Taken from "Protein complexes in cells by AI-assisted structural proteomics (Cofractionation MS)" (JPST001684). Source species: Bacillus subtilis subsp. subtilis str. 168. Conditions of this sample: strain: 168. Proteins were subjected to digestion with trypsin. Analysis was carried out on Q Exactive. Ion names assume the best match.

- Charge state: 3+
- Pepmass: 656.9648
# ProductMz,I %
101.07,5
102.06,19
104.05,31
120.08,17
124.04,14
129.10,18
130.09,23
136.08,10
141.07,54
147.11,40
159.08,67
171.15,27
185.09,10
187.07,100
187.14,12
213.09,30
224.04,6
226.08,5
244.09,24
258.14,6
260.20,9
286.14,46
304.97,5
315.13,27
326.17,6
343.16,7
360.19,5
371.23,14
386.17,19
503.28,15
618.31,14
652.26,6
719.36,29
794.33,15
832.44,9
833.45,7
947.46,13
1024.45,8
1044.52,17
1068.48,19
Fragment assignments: y1 +K at 147.11 | y2 +L at 260.20 | y4 +DQ at 503.28 | y5 +D at 618.31 | y6 +T at 719.36 | y7 +L at 832.44 | y8 +D at 947.46 | y9 +P at 1044.52 | b2 +GE at 187.07 | b3 +V at 286.14 | b6 +VNE(al) at 652.26 | b8 +AA at 794.33 | y1-H2O at 129.10 | y1-NH3 at 130.09 | y3-NH3 at 371.23 | a2 at 159.08 | a3 at 258.14 | internal PD-CO at 185.09 | internal PD at 213.09 | internal DQ at 244.09 | internal PDL at 326.17 | Q immonium at 101.07 | E immonium at 102.06 | M immonium at 104.05
Best candidate: GEVVNEAAMPDLTDDQLK with an aluminium ion in place of three protons (+23.958 Da); the site is not settled
Chance of being right: 0.90
Runners-up: n/a
From protein: Pyruvate dehydrogenase E1 component subunit alpha (pdhA, P21881) | Position in protein: 33-50 | Taxon: Bacillus subtilis | Measured neutral mass: 1967.873 Da